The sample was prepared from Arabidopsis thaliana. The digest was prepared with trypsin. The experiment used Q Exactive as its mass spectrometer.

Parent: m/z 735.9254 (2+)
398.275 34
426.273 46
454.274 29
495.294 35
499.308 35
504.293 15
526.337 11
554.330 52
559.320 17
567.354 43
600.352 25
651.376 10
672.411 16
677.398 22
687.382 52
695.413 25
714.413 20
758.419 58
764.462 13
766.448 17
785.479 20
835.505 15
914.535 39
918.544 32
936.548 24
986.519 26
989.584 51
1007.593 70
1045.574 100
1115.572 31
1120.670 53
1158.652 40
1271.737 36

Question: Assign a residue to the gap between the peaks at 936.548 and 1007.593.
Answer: For a gap of 71.045, the match is alanine (A), with residue mass 71.037.

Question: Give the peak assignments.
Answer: 1045.574 -> y10, 1158.652 -> y11 +L, 426.273 -> b5, 554.330 -> b6 +Q, 651.376 -> b7 +P, 764.462 -> b8 +I, 835.505 -> b9 +A, 936.548 -> b10 +T, 1007.593 -> b11 +A, 1120.670 -> b12 +L, 918.544 -> b10-H2O, 989.584 -> b11-H2O, 398.275 -> a5, 526.337 -> a6, 567.354 -> int(PIATAL)

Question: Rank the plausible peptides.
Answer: AGLALQPIATALFAN
ID confidence: firm, 99%